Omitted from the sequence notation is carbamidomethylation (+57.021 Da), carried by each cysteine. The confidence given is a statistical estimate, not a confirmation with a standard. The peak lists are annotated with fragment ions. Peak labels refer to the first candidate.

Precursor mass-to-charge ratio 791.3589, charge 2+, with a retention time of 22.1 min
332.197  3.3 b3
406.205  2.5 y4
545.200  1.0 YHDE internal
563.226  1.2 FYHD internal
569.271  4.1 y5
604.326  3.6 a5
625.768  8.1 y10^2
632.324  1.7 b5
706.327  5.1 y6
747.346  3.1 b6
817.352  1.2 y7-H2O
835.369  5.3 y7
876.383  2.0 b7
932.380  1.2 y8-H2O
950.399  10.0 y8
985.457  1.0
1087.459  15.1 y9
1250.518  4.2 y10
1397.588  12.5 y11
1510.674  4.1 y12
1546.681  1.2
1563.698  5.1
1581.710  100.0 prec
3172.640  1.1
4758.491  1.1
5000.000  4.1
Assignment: ALFYHDEHYGSSR, probability 0.99
Molecular formula: C71H96N20O22
Calculated monoisotopic mass: 1580.7008 Da
Precursor error: +1.5 ppm
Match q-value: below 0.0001

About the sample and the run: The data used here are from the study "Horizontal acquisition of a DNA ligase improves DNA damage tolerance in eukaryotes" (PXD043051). Derived from Adineta vaga. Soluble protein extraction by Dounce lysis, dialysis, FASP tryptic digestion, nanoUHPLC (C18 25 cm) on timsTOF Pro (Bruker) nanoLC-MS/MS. Sample conditions: material: whole animal soluble protein extract. The sample was digested using trypsin. Measurements were performed with timsTOF Pro as the instrument.